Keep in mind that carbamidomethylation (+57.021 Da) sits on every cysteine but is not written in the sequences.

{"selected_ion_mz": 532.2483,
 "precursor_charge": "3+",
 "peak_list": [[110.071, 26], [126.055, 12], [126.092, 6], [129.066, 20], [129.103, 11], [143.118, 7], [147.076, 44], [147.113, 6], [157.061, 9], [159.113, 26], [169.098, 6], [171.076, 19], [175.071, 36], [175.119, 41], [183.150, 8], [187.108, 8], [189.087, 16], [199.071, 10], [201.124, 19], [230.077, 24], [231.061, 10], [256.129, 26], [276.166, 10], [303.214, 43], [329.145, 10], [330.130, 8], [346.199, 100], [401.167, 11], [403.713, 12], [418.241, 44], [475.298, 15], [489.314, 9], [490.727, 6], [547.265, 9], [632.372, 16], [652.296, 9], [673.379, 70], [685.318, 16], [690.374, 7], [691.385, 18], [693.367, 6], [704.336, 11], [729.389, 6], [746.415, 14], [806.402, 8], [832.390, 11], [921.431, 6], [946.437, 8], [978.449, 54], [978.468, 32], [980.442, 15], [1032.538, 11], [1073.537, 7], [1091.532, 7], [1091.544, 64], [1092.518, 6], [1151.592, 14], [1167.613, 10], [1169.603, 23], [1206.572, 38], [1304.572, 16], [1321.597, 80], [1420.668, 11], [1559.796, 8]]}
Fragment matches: nothing assigned
Best candidate: unidentified
Observed mass: 1593.723 Da

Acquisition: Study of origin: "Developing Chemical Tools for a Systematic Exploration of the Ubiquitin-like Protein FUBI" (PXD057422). The analysed material came from Homo sapiens. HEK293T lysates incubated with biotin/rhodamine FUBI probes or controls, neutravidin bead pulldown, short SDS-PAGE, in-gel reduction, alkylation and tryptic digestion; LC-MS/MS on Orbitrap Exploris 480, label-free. Digested with trypsin. For these measurements the instrument was Orbitrap Exploris 480. Peaks come from MaxQuant's processed lists, in which most multiply charged fragments are given as 1+.